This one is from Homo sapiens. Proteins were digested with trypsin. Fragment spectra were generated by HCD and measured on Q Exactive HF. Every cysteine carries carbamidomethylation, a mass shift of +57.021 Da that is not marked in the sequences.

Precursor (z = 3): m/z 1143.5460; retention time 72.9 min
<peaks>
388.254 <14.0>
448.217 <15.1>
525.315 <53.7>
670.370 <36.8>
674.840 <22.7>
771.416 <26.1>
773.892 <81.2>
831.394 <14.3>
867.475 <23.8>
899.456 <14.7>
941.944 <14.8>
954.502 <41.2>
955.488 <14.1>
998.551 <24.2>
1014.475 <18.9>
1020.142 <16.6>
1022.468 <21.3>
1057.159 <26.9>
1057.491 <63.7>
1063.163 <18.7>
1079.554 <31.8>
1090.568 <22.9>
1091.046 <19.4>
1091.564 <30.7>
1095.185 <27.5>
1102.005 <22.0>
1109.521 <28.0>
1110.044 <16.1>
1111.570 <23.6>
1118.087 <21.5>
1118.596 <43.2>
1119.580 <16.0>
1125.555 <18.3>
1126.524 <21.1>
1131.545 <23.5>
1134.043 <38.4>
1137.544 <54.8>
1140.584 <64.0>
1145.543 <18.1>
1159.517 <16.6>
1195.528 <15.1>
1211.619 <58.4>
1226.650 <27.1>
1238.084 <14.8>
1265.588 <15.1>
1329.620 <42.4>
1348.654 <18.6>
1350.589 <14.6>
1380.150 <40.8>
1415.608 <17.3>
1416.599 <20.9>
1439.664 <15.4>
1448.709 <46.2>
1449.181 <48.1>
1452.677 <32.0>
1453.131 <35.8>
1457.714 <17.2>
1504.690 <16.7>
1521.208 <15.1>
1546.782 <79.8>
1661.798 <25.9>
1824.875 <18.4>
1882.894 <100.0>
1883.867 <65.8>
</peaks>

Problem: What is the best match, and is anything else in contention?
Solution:
- LKYQHTGAVLDCAFYDPTHAWSGGLDHQLK [good]

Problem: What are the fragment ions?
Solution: b16+ 1882.894; y14++ 773.892; y14+ 1546.782; y10+ 1140.584; y11+ 1211.619; prec-H2O+++ 1137.544; y4+ 525.315; y24++ 1329.620; y9+ 954.502; y25++ 1380.150; b5+ 670.370; b26++ 1452.677; b19++ 1109.521; b11+ 1226.650; b6+ 771.416; y15+ 1661.798; b9+ 998.551; y8+ 867.475; y12++ 674.840; y19++ 1102.005; y28+++ 1063.163; y12+ 1348.654; y16+ 1824.875; b13+ 1457.714; y20++ 1159.517; y26-H2O++ 1439.664; y22++ 1265.588; b27++ 1521.208; b16++ 941.944; b21++ 1238.084; y15++ 831.394; y3+ 388.254